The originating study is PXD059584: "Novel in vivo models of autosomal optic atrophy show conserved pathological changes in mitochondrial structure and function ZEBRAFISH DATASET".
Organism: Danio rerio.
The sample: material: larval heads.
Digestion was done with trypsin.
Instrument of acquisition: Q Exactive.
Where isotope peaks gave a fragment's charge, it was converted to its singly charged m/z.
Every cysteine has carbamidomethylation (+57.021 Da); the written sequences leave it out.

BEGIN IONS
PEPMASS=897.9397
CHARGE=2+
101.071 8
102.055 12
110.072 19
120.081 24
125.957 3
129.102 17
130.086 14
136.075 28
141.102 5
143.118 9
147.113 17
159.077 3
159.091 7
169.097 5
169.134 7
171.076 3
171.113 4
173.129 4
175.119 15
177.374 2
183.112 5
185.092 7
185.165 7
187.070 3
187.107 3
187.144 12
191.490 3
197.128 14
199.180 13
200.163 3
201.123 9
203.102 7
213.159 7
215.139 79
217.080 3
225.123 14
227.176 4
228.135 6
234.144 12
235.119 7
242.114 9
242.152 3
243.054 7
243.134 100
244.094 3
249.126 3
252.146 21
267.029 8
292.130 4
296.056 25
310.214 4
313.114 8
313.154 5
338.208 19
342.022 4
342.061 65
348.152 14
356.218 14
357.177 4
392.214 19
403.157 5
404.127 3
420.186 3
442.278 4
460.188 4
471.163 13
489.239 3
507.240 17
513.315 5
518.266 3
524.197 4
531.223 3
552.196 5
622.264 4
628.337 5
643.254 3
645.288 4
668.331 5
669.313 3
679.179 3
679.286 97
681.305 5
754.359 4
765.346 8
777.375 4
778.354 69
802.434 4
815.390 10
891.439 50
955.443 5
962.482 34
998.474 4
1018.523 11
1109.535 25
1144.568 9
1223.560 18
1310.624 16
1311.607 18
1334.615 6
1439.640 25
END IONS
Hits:
1. ELLESNFALVGDDGTSK 0.99
Modifications: none
Calculated monoisotopic mass: 1793.8683 Da
Intensity explained: 55%
Cleavages seen: 13 of 16
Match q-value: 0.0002
Protein's organism: Danio rerio
Neutral mass: 1793.865 Da
Assigned peaks: a1 (102.055); immonium F (120.081); y1-H2O (129.102); y1-NH3 (130.086); y1 (147.113); internal-GT (159.077); internal-LV-CO (185.165); internal-LL-CO (199.180); internal-LV (213.159); a2 (215.139); internal-ES (217.080); b2-H2O (225.123); internal-LL (227.176); y2 (234.144); b2 (243.134); b3-H2O (338.208); b3 (356.218); y4 (392.214); internal-SNFA (420.186); y5 (507.240); y6 (622.264); b6-H2O (668.331); b6-NH3 (669.313); y7 (679.286); y8 (778.354); b7-H2O (815.390); y9 (891.439); y10 (962.482); y11 (1109.535); y13 (1310.624)